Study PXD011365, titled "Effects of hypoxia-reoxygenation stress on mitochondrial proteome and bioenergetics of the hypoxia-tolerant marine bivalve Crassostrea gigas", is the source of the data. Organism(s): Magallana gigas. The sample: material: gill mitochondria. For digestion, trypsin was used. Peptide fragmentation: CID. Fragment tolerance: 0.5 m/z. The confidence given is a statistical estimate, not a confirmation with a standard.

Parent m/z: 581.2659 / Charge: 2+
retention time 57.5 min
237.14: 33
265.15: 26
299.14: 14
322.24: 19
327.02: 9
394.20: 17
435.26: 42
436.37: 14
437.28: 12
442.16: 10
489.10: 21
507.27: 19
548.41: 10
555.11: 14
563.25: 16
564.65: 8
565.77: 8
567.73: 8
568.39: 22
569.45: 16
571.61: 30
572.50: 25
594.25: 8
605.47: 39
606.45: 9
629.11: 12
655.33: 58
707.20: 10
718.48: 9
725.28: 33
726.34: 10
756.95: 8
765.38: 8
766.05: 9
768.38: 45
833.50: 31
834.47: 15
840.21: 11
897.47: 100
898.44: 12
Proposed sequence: TYELSMDFR
Confidence: near certain
Mods: none
Molecular formula: C51H76N12O17S
Calculated monoisotopic mass: 1160.5172 Da
Error: +0.0 ppm
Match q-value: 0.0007
Peaks accounted for:
237.14: 33 = a2
265.15: 26 = b2
299.14: 14 = none
322.24: 19 = y2
327.02: 9 = none
394.20: 17 = b3
435.26: 42 = none
436.37: 14 = none
437.28: 12 = y3
442.16: 10 = none
489.10: 21 = none
507.27: 19 = b4
548.41: 10 = none
555.11: 14 = none
563.25: 16 = none
564.65: 8 = none
565.77: 8 = none
567.73: 8 = none
568.39: 22 = y4
569.45: 16 = none
571.61: 30 = none
572.50: 25 = none
594.25: 8 = b5
605.47: 39 = none
606.45: 9 = none
629.11: 12 = none
655.33: 58 = y5
707.20: 10 = none
718.48: 9 = none
725.28: 33 = b6
726.34: 10 = b6+i
756.95: 8 = none
765.38: 8 = none
766.05: 9 = none
768.38: 45 = y6
833.50: 31 = none
834.47: 15 = none
840.21: 11 = none
897.47: 100 = y7
898.44: 12 = y7+i